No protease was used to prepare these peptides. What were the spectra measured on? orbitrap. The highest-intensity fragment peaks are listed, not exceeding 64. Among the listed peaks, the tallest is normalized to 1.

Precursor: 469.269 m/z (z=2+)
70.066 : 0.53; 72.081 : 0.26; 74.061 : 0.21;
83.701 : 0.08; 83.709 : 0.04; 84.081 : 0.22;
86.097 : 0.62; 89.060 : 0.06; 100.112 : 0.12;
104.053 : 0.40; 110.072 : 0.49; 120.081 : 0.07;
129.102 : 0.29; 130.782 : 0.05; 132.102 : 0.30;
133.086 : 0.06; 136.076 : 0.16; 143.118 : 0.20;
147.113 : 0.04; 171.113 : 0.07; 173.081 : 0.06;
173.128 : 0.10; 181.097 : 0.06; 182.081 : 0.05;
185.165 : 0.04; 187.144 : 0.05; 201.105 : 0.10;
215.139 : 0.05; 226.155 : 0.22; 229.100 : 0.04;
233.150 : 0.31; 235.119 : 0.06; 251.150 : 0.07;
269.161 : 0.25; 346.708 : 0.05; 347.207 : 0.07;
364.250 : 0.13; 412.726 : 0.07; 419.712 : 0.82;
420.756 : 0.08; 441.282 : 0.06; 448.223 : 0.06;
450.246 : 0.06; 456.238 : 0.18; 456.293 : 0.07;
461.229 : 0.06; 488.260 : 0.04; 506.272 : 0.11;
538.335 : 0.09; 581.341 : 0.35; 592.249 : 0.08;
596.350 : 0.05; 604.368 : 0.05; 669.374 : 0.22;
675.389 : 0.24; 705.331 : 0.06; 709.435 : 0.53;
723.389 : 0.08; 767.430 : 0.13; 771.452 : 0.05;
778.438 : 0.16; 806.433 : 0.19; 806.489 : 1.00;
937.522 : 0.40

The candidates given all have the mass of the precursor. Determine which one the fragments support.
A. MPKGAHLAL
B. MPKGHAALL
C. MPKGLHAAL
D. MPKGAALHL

Best fit: D
Matched fragment ions of the b and y series: 6 for A, 6 for B, 6 for C and 8 for D.

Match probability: 99%
Peak annotations:
70.066  imm(P)
84.081  imm(K-NH3)
86.097  imm(L/I)
104.053  imm(M)
110.072  imm(H)
132.102  y1+
201.105  a2+
226.155  internal PK
229.100  b2+
251.150  y2-H2O+
269.161  y2+
346.708  y7-NH3++
538.335  internal PKGAAL
581.341  y6+
669.374  b7+
709.435  y7+
778.438  a8+
806.433  b8+
806.489  y8+
937.522  precursor+